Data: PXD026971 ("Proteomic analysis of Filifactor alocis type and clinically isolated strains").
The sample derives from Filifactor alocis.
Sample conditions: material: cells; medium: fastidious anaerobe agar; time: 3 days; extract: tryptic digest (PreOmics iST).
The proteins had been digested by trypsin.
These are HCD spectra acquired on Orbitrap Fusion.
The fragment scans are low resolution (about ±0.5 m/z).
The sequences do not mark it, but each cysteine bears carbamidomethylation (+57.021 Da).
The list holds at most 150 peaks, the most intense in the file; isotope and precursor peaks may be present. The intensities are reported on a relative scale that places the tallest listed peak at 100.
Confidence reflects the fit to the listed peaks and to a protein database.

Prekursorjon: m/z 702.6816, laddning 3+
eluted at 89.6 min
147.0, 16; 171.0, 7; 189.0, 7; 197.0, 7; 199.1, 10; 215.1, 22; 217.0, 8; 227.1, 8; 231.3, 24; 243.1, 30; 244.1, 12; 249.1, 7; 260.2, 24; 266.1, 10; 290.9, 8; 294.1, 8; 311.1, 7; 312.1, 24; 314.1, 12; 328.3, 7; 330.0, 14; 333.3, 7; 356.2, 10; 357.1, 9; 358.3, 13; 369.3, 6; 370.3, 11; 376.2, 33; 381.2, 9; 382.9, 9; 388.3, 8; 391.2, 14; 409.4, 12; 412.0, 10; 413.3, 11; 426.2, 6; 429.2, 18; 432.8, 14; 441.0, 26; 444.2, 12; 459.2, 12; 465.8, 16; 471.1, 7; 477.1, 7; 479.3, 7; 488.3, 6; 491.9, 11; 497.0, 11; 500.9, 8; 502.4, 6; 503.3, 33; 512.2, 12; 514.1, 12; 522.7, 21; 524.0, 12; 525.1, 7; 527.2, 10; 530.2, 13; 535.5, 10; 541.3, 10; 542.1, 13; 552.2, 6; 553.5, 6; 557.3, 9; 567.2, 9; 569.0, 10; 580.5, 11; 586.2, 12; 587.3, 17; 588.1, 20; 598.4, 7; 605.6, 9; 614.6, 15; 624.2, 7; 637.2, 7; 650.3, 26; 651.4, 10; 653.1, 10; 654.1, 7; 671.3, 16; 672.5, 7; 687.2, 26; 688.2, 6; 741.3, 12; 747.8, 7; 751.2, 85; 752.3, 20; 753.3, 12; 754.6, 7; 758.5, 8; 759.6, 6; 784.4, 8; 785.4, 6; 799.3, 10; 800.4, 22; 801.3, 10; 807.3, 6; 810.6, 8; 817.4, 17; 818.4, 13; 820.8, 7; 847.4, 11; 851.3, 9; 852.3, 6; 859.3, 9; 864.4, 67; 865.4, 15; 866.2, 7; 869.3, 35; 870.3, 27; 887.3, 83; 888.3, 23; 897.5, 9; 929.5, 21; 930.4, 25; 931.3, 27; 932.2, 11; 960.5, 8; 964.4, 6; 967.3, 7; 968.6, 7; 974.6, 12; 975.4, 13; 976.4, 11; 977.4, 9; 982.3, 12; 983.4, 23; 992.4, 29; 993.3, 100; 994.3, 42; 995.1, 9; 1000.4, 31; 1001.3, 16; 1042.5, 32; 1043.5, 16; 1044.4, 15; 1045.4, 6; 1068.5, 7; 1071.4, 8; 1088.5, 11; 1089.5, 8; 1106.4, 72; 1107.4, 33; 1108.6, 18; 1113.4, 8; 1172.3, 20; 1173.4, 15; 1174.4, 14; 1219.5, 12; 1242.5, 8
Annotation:
y1: 147.0
y2: 260.2
y3: 388.3
y4: 503.3
y5: 650.3
y6: 751.2
y6++: 376.2
y7: 864.4
y8: 993.3
y9: 1106.4
y10: 1219.5
b2: 217.0
b3: 330.0
b4: 459.2
b5: 530.2
b6: 587.3
b9: 887.3
b9++: 444.2
b10: 1000.4
b11: 1113.4
b11++: 557.3
b12: 1242.5
y2-NH3: 243.1
y8-H2O: 975.4
b3-H2O: 312.1
b8-NH3: 741.3
b9-H2O: 869.3
a2: 189.0
y5 isotope: 651.4
y6 isotope: 752.3
y7 isotope: 865.4
b9 isotope: 888.3
y8 isotope: 994.3
b10 isotope: 1001.3
y9 isotope: 1107.4
Suggested sequence: ESLEAGGNEIIELTM[Oxidation]DQLK
Assignment confidence: near certain, 99%
Mods: oxidation on M15
Monoisotopic mass: 2105.0198 Da
Error: +1.5 ppm
Bonds covered: 15 of 18